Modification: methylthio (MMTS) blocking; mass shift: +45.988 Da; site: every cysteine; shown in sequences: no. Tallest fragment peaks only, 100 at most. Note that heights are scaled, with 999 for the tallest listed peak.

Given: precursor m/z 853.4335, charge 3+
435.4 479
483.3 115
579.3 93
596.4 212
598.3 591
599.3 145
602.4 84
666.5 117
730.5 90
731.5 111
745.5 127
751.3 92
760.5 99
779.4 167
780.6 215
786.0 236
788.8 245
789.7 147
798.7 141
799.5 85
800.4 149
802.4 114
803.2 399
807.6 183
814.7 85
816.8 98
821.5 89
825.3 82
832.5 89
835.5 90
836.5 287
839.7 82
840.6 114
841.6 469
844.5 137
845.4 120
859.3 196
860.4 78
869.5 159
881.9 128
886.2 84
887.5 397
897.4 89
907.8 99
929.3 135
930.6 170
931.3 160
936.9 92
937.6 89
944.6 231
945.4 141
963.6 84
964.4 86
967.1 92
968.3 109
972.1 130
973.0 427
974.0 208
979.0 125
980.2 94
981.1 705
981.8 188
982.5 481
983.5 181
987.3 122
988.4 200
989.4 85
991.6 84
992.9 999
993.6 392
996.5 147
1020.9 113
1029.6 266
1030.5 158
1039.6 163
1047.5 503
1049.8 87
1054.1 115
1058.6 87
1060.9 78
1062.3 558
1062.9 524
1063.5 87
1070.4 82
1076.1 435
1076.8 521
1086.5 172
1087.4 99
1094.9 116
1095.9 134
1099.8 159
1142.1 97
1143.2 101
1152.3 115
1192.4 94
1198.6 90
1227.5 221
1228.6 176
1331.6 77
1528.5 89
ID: AAIINISSVLGGMGANTEGGFYPYR, probability 90%
Mods: none; Molecular formula: C114H176N30O35S; Monoisotopic mass: 2557.2635 Da; Intensity explained: 27%; Bond coverage: 14 of 24; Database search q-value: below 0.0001; Measured neutral mass: 2557.279 Da
Annotated peaks: y3 = 435.4, b5 = 483.3, b6-NH3 = 579.3, b6 = 596.4, y4 = 598.3, y4 M+1 = 599.3, y12++ or b7-NH3 = 666.5, y5 = 745.5, y14++ = 760.5, b17++ = 786.0, y15++ = 788.8, y6 = 802.4, y7 = 859.3, y7 M+1 = 860.4, b9 = 869.5, b20++ = 907.8, b21++ = 981.1, y8 = 988.4, y8 M+1 = 989.4, b11 = 1039.6, b22++ = 1062.3, y21++ = 1095.9, y22++ = 1152.3, y12 = 1331.6

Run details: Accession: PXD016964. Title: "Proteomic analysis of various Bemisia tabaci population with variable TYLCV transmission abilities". Species of origin: Bemisia tabaci. Sample details: material: whole adult insects; medium: cotton seedlings. Proteolysis was carried out with trypsin. Acquisition was done on LTQ Orbitrap Velos. Low-resolution MS/MS; allow 0.5 m/z on fragment masses.